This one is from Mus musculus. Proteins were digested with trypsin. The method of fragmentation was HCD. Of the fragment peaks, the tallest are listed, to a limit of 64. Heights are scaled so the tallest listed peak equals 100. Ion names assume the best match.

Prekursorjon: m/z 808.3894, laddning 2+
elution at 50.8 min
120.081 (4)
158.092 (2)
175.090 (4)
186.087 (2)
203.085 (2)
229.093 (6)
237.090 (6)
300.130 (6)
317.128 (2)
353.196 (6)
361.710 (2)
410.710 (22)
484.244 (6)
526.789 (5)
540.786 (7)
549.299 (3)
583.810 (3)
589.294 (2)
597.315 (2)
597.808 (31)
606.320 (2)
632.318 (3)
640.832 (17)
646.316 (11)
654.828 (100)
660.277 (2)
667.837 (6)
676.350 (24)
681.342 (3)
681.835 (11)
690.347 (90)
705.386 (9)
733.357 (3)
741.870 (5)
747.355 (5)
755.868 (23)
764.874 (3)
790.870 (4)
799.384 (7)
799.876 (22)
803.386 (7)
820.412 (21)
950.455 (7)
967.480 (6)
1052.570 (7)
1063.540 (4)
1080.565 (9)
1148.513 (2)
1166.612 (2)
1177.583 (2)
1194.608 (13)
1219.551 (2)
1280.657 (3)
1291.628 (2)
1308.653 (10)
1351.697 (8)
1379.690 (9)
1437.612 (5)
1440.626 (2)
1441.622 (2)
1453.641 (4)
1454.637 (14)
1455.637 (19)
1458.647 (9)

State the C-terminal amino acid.
S = serine.

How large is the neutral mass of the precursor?
1614.764 Da [(m/z − 1.00728) × 2].

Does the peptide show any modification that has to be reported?
Modified: yes (a TMTpro tag on the N-terminus).

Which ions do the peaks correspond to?
ion	m/z
y2	237.090
b3	705.386
b4	820.412
b5	967.480
b5++	484.244
b6	1080.565
b6++	540.786
b7	1194.608
b7++	597.808
b8	1308.653
b8++	654.828
b9	1379.690
b9++	690.347
b10++	755.868
b4-NH3	803.386
b5-NH3	950.455
b6-NH3	1063.540
b7-NH3	1177.583
b7-NH3++	589.294
b8-NH3	1291.628
b8-NH3++	646.316
b9-H2O++	681.342
b9-NH3++	681.835
b10-NH3++	747.355
a6	1052.570
a7	1166.612
a8	1280.657
a9	1351.697
prec-H2O++	799.384
prec-NH3++	799.876
internal-NA-CO	158.092
internal-AM-CO	175.090
internal-NA	186.087
internal-AM	203.085
internal-NN	229.093
internal-NNA	300.130
internal-NAM	317.128
imm(F)	120.081

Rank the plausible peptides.
(+304.21)-REDDFLNNAMS
Posterior probability: 99%
Close rivals: none found

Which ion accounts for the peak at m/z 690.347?
Identity of m/z 690.347: b9++ - the first 9 residues (REDDFLNNA), charge 2+.

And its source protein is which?
ADP-ribosylation factor GTPase-activating protein 1 (Arfgap1, Q9EPJ9), residues 195 to 205.

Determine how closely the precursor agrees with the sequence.
Error in ppm: +0.6 (calculated m/z 808.3889).